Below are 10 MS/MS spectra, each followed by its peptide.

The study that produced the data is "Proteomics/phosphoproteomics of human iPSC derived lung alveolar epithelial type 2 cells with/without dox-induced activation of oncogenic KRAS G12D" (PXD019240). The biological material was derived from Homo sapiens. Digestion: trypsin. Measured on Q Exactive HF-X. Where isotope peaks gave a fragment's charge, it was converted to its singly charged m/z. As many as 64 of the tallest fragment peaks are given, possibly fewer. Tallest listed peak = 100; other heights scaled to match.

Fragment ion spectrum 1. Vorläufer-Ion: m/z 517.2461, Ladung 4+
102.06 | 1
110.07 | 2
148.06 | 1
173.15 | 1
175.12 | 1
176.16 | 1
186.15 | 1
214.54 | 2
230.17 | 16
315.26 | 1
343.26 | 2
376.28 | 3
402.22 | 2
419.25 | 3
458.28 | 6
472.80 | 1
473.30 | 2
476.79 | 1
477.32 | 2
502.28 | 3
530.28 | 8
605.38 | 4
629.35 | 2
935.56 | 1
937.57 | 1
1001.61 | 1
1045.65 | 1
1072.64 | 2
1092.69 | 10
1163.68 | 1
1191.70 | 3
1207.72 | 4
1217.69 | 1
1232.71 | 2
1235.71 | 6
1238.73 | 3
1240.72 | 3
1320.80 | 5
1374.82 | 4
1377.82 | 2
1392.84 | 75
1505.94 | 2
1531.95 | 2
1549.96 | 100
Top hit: [+229.1629]-DGQVINETSQHHDDLE [0.90]
Theoretical neutral mass: 2064.9551 Da
Matched intensity: 12%
Measured neutral mass: 2064.955 Da
Ion assignments:
whole tag 230.17
b3+ 530.28
a3+ 502.28
b4+ 629.35
imm H 110.07
b2+ 402.22
imm E 102.06
y1+ 148.06

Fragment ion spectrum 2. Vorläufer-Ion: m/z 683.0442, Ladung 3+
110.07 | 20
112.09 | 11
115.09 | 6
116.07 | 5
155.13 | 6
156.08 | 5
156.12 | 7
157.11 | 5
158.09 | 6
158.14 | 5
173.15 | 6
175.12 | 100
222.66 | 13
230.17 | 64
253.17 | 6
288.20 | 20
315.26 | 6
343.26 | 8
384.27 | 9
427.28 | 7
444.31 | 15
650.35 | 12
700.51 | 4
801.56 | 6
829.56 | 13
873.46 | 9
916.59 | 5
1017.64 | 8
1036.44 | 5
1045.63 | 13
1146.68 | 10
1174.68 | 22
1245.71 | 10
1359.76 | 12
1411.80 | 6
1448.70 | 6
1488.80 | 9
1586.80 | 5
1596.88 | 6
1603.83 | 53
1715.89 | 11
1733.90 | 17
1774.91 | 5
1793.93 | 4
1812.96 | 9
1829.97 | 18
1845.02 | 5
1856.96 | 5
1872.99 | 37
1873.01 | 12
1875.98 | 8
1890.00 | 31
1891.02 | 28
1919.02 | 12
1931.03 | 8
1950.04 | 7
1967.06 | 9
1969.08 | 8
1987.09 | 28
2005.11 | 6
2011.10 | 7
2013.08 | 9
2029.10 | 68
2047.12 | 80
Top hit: [+229.1629]-LK[+229.1629]ESEEANEDLRR [0.99]
Theoretical neutral mass: 2046.1111 Da
Matched intensity: 52%
Measured neutral mass: 2046.111 Da
Ion assignments:
y1+ 175.12
precursor+ 2047.12
whole tag 230.17
b10+ 1603.83
b6+ 1174.68
y3+ 444.31
b3+ 829.56
b5+ 1045.63
y3++ 222.66
b12+ 1873.01
b8+ 1359.76
imm R-NH3 112.09
b7+ 1245.71
a6+ 1146.68
b9+ 1488.80
y7+ 873.46
a5+ 1017.64
b1+ 343.26
y3-NH3+ 427.28
y1-NH3+ 158.09
a1+ 315.26
a3+ 801.56
y1-H2O+ 157.11
b4+ 916.59
a12+ 1845.02
b10-NH3+ 1586.80
b2+ 700.51

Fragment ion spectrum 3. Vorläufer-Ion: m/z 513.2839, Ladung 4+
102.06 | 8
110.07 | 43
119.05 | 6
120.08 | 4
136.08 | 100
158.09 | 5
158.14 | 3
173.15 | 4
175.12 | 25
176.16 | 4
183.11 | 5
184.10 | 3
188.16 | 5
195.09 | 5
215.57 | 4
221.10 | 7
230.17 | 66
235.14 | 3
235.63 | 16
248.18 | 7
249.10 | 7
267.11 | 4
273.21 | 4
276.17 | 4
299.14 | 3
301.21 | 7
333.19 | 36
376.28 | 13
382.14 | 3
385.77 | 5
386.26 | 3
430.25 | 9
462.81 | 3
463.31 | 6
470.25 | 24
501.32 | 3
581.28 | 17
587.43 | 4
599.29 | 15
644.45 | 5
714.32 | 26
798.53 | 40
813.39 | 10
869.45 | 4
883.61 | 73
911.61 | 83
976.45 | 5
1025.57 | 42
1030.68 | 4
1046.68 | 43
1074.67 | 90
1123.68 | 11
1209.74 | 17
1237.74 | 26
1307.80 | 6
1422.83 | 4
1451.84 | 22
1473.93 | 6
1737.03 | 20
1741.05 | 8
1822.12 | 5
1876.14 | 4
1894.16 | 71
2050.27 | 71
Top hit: [+229.1629]-K[+229.1629]GPGLYYVDEHGTR [0.99]
Theoretical neutral mass: 2049.1049 Da
Matched intensity: 69%
Measured neutral mass: 2049.106 Da
Ion assignments:
imm Y 136.08
b6+ 1074.67
b5+ 911.61
a5+ 883.61
whole tag 230.17
a6+ 1046.68
imm H 110.07
b4+ 798.53
y3+ 333.19
b7+ 1237.74
y6+ 714.32
y1+ 175.12
y4+ 470.25
b9+ 1451.84
y5-H2O+ 581.28
a7+ 1209.74
y4++ 235.63
y5+ 599.29
y7+ 813.39
imm E 102.06
internal-EH-H2O 249.10
b2+ 644.45
y1-NH3+ 158.09
y8+ 976.45
internal-HG 195.09
b1+ 587.43
internal-EH 267.11
y2+ 276.17
internal-DEH 382.14

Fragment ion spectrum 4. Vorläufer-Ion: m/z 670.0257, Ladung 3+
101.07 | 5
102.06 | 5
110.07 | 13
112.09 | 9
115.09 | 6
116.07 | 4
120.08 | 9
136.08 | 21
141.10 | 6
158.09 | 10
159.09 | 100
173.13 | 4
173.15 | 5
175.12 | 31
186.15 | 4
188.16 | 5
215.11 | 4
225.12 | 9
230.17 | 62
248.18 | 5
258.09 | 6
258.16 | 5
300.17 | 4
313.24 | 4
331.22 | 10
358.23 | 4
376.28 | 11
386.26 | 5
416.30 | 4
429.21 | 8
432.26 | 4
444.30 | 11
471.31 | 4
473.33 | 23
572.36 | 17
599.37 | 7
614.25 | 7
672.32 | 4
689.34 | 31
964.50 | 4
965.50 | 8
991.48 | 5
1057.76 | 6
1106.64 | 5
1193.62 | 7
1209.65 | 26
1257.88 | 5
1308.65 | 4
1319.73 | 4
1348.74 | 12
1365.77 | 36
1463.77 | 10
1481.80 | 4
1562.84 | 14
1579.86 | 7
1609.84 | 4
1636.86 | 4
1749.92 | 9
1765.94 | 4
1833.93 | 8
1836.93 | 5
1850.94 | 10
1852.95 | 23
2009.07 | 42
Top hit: [+42.0106]-SLWVDK[+229.1629]YRPC[+57.0215]SLGR [0.90]
Theoretical neutral mass: 2007.0563 Da
Matched intensity: 56%
Measured neutral mass: 2007.055 Da
Ion assignments:
imm W 159.09
whole tag 230.17
y9+ 1365.77
y6+ 689.34
y1+ 175.12
imm Y 136.08
internal-VDK[+229.1629] 572.36
y11-NH3+ 1562.84
y9-NH3+ 1348.74
y1-NH3+ 158.09
y10-NH3+ 1463.77
b2-H2O+ 225.12
imm R-NH3 112.09
b3+ 429.21
y11+ 1579.86
internal-PC[+57.0215] 258.09
a1+ 102.06
y8-NH3+ 991.48
y2-NH3+ 215.11
y12+ 1765.94
b8+ 1319.73
y4+ 432.26
internal-LW 300.17
y6-NH3+ 672.32

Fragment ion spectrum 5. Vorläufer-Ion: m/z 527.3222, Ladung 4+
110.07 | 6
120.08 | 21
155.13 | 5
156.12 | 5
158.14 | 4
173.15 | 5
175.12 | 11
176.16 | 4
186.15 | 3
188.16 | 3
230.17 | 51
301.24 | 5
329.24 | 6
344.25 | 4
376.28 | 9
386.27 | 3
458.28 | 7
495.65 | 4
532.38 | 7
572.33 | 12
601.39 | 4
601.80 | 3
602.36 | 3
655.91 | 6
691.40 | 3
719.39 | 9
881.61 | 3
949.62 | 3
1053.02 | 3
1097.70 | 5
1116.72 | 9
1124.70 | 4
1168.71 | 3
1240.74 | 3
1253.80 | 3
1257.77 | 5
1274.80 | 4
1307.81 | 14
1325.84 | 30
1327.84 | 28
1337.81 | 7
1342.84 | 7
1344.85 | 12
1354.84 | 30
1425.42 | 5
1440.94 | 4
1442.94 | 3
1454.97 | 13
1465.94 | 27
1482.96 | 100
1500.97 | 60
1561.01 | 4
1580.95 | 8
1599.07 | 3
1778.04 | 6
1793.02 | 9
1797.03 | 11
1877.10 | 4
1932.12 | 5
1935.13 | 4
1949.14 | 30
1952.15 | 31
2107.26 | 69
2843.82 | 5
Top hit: [+229.1629]-VENFIQK[+229.1629]QEK[+229.1629]R [0.90]
Theoretical neutral mass: 2105.2566 Da
Matched intensity: 19%
Measured neutral mass: 2105.260 Da
Ion assignments:
whole tag 230.17
imm F 120.08
b3+ 572.33
y1+ 175.12
b4+ 719.39
y2+ 532.38
b2+ 458.28
b1+ 329.24
y10+ 1778.04
y6-NH3+ 1257.77
a1+ 301.24
y6+ 1274.80
a4+ 691.40

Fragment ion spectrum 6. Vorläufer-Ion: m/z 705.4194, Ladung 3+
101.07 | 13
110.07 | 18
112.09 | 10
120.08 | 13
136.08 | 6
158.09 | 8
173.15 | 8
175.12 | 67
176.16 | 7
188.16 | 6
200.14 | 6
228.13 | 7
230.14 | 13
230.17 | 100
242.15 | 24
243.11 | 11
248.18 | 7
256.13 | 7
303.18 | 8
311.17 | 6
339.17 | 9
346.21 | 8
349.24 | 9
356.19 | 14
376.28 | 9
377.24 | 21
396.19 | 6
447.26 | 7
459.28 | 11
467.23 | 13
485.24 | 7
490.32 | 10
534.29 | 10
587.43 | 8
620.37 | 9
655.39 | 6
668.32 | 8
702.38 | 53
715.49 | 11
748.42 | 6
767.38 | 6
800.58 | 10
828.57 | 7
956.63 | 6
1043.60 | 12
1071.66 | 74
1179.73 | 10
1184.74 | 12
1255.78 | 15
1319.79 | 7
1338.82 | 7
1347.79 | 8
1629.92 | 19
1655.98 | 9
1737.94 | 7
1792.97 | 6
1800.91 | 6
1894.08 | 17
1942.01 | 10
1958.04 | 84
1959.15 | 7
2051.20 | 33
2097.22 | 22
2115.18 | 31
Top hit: [+229.1629]-K[+229.1629]QLQDIATLADQRR [0.99]
Theoretical neutral mass: 2113.2373 Da
Matched intensity: 41%
Measured neutral mass: 2113.236 Da
Ion assignments:
whole tag 230.17
b5+ 1071.66
y1+ 175.12
b7+ 1255.78
y3++ 230.14
imm Q 101.07
b6+ 1184.74
y9+ 1043.60
b2+ 715.49
y3+ 459.28
a3+ 800.58
imm R-NH3 112.09
b2-H2O++ 349.24
b11+ 1655.98
y1-NH3+ 158.09
b1+ 587.43
b3+ 828.57
b8-H2O+ 1338.82
internal-QLQD 485.24
b4+ 956.63

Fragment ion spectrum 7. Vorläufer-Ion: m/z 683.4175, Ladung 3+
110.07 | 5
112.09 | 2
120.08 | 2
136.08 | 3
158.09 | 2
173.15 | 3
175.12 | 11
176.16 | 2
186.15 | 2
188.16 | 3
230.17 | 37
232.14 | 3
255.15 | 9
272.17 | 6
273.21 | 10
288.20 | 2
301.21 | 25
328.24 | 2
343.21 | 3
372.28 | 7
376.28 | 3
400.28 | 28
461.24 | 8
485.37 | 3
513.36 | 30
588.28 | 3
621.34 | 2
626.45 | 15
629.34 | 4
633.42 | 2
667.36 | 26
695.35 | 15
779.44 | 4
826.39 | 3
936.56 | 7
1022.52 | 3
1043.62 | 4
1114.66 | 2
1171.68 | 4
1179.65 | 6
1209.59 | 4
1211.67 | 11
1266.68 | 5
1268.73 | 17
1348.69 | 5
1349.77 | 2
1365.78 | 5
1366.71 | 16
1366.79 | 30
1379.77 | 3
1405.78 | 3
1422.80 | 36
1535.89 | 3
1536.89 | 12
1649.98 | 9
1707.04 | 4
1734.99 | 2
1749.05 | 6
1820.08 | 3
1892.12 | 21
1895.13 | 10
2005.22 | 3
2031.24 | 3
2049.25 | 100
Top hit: [+229.1629]-AVLLGPPGAGK[+229.1629]GTQAPR [0.99]
Theoretical neutral mass: 2047.2308 Da
Matched intensity: 43%
Measured neutral mass: 2047.231 Da
Ion assignments:
whole tag 230.17
y13+ 1422.80
b3+ 513.36
b2+ 400.28
b1+ 301.21
y11+ 1268.73
b4+ 626.45
y1+ 175.12
a1+ 273.21
y2-NH3+ 255.15
a2+ 372.28
y2+ 272.17
y12+ 1365.78
y8+ 1043.62
y6+ 629.34
y10+ 1171.68
a3+ 485.37
y13-NH3+ 1405.78
y14+ 1535.89
y3+ 343.21
imm R-NH3 112.09
y1-NH3+ 158.09
y9+ 1114.66

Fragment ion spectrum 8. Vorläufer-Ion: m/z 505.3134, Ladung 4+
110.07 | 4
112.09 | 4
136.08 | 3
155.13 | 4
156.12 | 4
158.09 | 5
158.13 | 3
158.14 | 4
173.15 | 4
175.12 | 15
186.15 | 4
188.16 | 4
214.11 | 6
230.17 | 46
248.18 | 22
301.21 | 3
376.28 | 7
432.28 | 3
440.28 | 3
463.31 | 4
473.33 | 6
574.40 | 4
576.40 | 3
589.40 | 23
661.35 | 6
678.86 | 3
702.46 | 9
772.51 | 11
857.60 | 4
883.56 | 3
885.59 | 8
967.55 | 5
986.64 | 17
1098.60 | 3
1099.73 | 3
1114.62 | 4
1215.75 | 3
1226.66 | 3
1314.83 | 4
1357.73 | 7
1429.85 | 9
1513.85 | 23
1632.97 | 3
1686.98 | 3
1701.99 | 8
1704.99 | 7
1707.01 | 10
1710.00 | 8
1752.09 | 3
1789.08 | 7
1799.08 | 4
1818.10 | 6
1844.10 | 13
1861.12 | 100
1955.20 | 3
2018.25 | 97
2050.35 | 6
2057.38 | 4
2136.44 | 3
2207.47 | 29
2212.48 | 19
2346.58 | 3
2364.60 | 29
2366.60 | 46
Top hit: [+229.1629]-ANK[+229.1629]ITITNDK[+229.1629]GR [0.99]
Theoretical neutral mass: 2017.2253 Da
Matched intensity: 21%
Measured neutral mass: 2017.224 Da
Ion assignments:
whole tag 230.17
y3+ 589.40
b5+ 986.64
y1+ 175.12
b3+ 772.51
b9+ 1429.85
b4+ 885.59
y1-NH3+ 158.09
a4+ 857.60
imm R-NH3 112.09
b8+ 1314.83
b6+ 1099.73
b1+ 301.21

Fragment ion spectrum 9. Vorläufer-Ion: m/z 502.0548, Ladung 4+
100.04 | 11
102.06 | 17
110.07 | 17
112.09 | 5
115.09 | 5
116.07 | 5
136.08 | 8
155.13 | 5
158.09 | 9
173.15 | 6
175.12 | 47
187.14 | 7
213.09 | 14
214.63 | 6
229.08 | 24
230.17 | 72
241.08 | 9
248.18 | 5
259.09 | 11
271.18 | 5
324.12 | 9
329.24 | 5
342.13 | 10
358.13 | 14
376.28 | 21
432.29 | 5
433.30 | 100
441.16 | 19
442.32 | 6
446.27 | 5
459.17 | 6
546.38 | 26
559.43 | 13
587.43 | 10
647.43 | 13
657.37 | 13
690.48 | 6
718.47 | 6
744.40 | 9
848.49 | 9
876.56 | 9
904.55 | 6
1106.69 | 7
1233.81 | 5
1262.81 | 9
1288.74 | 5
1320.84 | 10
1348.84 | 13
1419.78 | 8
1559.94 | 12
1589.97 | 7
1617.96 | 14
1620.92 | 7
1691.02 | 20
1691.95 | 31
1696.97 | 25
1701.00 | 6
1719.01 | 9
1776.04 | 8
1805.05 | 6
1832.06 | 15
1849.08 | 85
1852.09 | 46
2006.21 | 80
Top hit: [+229.1629]-K[+229.1629]MWK[+229.1629]SPNGTIR [0.99]
Theoretical neutral mass: 2004.1911 Da
Matched intensity: 24%
Measured neutral mass: 2004.190 Da
Ion assignments:
whole tag 230.17
y1+ 175.12
y6+ 657.37
b5+ 1348.84
a1+ 559.43
b7+ 1559.94
a5+ 1320.84
b1+ 587.43
a3+ 876.56
y7+ 744.40
y1-NH3+ 158.09
a2+ 690.48
b2+ 718.47
b3+ 904.55
imm R-NH3 112.09
y2-NH3+ 271.18
y4+ 446.27

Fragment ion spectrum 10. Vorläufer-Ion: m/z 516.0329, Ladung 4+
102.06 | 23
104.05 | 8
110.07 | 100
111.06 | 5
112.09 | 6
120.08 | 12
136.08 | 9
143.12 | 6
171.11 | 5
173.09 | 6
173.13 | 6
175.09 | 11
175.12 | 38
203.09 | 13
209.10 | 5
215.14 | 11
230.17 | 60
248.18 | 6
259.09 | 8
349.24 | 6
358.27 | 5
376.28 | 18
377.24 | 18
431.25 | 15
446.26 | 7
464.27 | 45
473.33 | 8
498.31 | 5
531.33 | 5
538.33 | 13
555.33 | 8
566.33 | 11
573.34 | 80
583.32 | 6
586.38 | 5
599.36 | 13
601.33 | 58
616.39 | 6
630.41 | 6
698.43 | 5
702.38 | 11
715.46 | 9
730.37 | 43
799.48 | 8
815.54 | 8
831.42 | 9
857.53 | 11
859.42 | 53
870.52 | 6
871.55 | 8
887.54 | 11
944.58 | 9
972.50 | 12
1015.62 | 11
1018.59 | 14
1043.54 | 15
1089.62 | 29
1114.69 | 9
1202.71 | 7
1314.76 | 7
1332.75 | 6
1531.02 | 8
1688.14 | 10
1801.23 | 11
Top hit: [+229.1629]-FSHEEIAMATVTALRR [0.99]
Theoretical neutral mass: 2060.1040 Da
Matched intensity: 76%
Measured neutral mass: 2060.102 Da
Ion assignments:
imm H 110.07
a3+ 573.34
whole tag 230.17
b3+ 601.33
b5+ 859.42
b2+ 464.27
b4+ 730.37
y1+ 175.12
y10+ 1089.62
imm E 102.06
b1+ 377.24
b7+ 1043.54
y9+ 1018.59
y5-NH3+ 599.36
internal-AM 203.09
imm F 120.08
b6+ 972.50
internal-AM-CO 175.09
y8+ 887.54
a4+ 702.38
a5+ 831.42
y6+ 715.46
y7-NH3+ 799.48
imm M 104.05
internal-EE 259.09
b2-H2O+ 446.26
y11+ 1202.71
b3-H2O+ 583.32
imm R-NH3 112.09
y5+ 616.39
y8-NH3+ 870.52
a1+ 349.24
internal-AT 173.09
y6-NH3+ 698.43
y4-NH3+ 498.31